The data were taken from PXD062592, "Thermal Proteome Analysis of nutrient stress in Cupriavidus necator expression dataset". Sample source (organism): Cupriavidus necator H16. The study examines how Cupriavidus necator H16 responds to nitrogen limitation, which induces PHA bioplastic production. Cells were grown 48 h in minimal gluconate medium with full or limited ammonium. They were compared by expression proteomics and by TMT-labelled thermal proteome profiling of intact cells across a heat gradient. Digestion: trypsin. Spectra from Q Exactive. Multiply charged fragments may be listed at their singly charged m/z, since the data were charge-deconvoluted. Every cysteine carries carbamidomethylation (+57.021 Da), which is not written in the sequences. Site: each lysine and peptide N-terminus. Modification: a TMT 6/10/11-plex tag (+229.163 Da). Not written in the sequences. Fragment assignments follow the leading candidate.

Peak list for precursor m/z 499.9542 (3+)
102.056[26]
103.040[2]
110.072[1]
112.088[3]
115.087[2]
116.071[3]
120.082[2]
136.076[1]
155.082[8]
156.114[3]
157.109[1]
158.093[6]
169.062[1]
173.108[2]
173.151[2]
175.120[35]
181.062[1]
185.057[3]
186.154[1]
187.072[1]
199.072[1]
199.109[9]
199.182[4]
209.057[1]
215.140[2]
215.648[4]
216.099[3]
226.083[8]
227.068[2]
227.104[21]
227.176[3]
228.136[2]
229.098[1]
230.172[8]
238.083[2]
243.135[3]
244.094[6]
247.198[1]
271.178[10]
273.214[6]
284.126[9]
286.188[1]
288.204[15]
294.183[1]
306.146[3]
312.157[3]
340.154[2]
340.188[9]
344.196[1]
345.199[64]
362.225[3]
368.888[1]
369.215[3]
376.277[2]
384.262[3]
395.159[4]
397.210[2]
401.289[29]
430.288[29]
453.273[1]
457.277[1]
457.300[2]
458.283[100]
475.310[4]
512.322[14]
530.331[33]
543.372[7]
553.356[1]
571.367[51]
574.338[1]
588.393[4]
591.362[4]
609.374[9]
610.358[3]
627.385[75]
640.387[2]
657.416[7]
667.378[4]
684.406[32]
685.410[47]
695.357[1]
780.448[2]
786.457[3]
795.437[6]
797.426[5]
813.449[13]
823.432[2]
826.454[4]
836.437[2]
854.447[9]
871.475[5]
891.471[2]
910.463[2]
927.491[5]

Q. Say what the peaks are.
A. [(102.056, "imm(E)"), (112.088, "imm(R-NH3)"), (155.082, "GP internal"), (157.109, "y_1-H2O"), (158.093, "y_1-NH3"), (169.062, "EG-H2O internal"), (175.120, "y_1"), (187.072, "EG internal"), (199.109, "PE-CO internal"), (199.182, "IL-CO internal"), (215.140, "EI-CO internal"), (216.099, "NE-CO internal"), (226.083, "NE-H2O internal"), (227.104, "PE internal"), (227.176, "IL internal"), (228.136, "LN internal"), (230.172, "tag ion"), (243.135, "EI internal"), (244.094, "NE internal"), (271.178, "y_2-NH3"), (284.126, "EGP internal"), (288.204, "y_2"), (340.188, "PEI internal"), (345.199, "b_1"), (384.262, "y_3-NH3"), (397.210, "GPEI internal"), (401.289, "y_3"), (430.288, "a_2"), (453.273, "PEIL internal"), (458.283, "b_2"), (512.322, "y_4-H2O"), (530.331, "y_4"), (543.372, "a_3"), (553.356, "b_3-H2O"), (571.367, "b_3"), (609.374, "y_5-H2O"), (610.358, "y_5-NH3"), (627.385, "y_5"), (657.416, "a_4"), (667.378, "y_6-NH3"), (684.406, "y_6"), (685.410, "b_4"), (795.437, "y_7-H2O"), (797.426, "b_5-NH3"), (813.449, "y_7"), (854.447, "b_6-NH3"), (871.475, "b_6"), (910.463, "y_8-NH3"), (927.491, "y_8")]

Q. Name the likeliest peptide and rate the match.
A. DILNEGPEILR
Certainty: near certain, 99%

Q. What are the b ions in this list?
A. b1, b2, b3, b4 and b6.

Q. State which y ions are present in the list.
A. y1, y2, y3, y4, y5, y6, y7 and y8.

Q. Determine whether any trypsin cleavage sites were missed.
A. Zero.

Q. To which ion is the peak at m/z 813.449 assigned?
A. The m/z 813.449 peak is y_7, meaning the last 7 residues (EGPEILR), charge 1+.